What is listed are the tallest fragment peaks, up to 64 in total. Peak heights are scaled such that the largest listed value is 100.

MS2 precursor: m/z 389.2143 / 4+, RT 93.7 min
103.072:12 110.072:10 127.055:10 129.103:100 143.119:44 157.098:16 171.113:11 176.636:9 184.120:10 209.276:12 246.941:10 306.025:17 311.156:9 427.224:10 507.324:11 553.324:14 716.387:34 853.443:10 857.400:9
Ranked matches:
1) GVAVGVAFHYHLQR 0.90
Formula: C72H108N22O17
Calculated monoisotopic mass: 1552.8263 Da
Backbone bonds with an ion: 4 of 13
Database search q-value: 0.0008
Measured neutral mass: 1552.828 Da
Order not fixed by the main ion series: G1-V2, A3-F8, H11-R14
Peak assignments:
553.324: y4
716.387: y5 +Y
853.443: y6 +H
427.224: y6²⁺
157.098: b2 +GV
129.103: a2
143.119: int VA-CO
171.113: int VA
110.072: immonium H

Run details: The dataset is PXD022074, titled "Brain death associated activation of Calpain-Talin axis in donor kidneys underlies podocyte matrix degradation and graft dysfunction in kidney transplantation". The sample under study is from Homo sapiens. The sample: run type: fraction series; material: kidney cortex biopsy, pooled; fraction: gel slice 01. Protein cleavage by trypsin. The measurements were made on Q Exactive HF.